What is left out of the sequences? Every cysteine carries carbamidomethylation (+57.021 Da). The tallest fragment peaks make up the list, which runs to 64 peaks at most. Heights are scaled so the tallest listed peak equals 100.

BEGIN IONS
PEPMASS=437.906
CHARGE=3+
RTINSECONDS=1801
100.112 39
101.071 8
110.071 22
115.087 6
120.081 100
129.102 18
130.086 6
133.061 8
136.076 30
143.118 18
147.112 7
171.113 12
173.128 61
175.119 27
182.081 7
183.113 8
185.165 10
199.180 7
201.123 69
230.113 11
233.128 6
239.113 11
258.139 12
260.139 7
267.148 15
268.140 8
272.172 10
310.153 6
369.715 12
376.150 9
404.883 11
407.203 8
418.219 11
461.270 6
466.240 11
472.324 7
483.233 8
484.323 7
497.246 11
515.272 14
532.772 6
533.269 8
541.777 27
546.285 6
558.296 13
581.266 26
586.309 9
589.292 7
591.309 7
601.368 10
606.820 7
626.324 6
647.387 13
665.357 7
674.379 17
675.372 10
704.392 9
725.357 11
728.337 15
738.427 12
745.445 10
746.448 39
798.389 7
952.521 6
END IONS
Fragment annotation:
| m/z | ion |
|---|---|
| 175.119 | y1 +R |
| 472.324 | y4 +VVV |
| 601.368 | y5 +E |
| 738.427 | y6 +H |
| 369.715 | y6^2 |
| 952.521 | y8 +DV |
| 558.296 | y9^2 +Y |
| 606.820 | y10^2 +P |
| 404.883 | y10^3 |
| 110.071 | Imm-H |
| 136.076 | Imm-Y |
First choice: VPYDVHEVVVR (confident)
Modifications: none
Share of listed intensity explained: 17%
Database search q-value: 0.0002
Protein match: Biotin-dependent 3-methylcrotonyl-coenzyme A carboxylase beta1 subunit (accD1, I6YDK7)
Organism: Mycobacterium tuberculosis
Neutral mass: 1310.696 Da
Residues whose order the peaks leave open: D4-V5

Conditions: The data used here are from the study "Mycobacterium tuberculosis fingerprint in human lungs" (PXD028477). Organisms in this study: Homo sapiens and Mycobacterium tuberculosis H37Rv. Sample conditions: material: exhaled breath condensate; extract: total protein, trypsin digest. Digestion was done with trypsin. Data were collected on Q Exactive HF-X.